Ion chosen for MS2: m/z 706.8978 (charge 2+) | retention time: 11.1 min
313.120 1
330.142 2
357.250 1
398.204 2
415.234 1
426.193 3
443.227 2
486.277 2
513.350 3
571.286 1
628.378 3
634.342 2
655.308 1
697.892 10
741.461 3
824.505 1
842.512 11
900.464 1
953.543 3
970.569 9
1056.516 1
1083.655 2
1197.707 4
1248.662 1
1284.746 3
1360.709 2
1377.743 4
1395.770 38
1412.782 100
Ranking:
1) QSNIQTLDRPIK, probability 0.99
Mods: none
Mass error: +1.9 ppm
Backbone bonds with an ion: 9 of 11
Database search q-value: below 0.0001
Taxon: Mus musculus
Observed mass: 1411.781 Da
Interpreted peaks:
p	1412.782
y7	842.512
p-H2O(2+)	697.892
y8	970.569
y10	1197.707
y11	1284.746
y6	741.461
y4	513.350
y5	628.378
y8-NH3	953.543
y9	1083.655
b4	443.227
b3	330.142
b6-NH3	655.308
y7-H2O	824.505
b3-NH3	313.120
a4	415.234
y3	357.250
b5	571.286
b11-H2O	1248.662

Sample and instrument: Sample species: Mus musculus. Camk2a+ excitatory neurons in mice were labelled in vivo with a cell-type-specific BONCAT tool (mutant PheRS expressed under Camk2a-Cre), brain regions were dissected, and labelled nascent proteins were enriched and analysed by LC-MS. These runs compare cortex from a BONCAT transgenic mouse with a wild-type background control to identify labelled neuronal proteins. Recorded for this sample: extract: BONCAT-labelled protein enrichment (DBCO beads). The protease used was trypsin. Data acquired on timsTOF Pro.